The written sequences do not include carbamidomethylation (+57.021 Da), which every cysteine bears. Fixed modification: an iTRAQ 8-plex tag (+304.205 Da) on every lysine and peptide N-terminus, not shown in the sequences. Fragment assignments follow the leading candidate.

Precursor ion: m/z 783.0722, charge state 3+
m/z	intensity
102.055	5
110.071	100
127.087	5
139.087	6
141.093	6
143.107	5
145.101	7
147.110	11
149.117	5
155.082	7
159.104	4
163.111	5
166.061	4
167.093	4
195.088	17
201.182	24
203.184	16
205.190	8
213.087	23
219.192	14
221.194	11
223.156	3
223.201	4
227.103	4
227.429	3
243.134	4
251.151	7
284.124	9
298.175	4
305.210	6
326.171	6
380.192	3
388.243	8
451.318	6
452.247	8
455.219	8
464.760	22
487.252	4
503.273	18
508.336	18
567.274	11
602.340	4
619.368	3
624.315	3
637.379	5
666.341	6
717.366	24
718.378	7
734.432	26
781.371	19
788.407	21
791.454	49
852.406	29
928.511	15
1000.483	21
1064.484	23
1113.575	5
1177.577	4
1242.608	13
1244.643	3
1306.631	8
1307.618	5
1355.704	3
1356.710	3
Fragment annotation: 451.32 [y1 +K], 508.34 [y2 +G], 637.38 [y3 +E], 734.43 [y4 +P], 791.45 [y5 +G], 928.51 [y6 +H], 464.76 [y6++], 452.25 [b1 +M[Oxidation]], 567.27 [b2 +D], 666.34 [b3 +V], 781.37 [b4 +D], 852.41 [b5 +A], 1064.48 [b7 +PD], 1177.58 [b8 +I], 619.37 [y3-H2O], 503.27 [b2-CH4SO], 602.34 [b3-CH4SO], 717.37 [b4-CH4SO], 788.41 [b5-CH4SO], 1000.48 [b7-CH4SO], 1113.58 [b8-CH4SO], 1242.61 [b9-CH4SO], 1355.70 [b10-CH4SO], 127.09 [GP-CO internal], 155.08 [GP internal], 167.09 [HG-CO internal], 195.09 [HG internal], 213.09 [PD internal], 223.16 [IH-CO internal], 227.10 [PE internal], 243.13 [IE internal], 251.15 [IH internal], 284.12 [DAP internal], 326.17 [PDI internal], 380.19 [EIH internal], 102.06 [Imm-E], 110.07 [Imm-H], 305.21 [tag ion], 1356.71 [b10-CH4SO M+1]
Possible peptides:
1) M[Oxidation]DVDAPDIEIHGPEGK | 99%
Formula: C87[13C]14H163N25[15N]2O34S | Precursor mass error: -1.7 ppm | Matched intensity: 75% | Cleavages seen: 13 of 15 | Protein: AHNAK nucleoprotein (AHNAK, A0A452EQ10) | Stretches of unproven order: P6-D7, E9-I10

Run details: The biological material was derived from Capra hircus. Sample conditions: strain: Anhui white goat; material: ovary; itraq mix: prepubertal and pubertal ovaries. The digestion used trypsin. MS used: Q Exactive HF.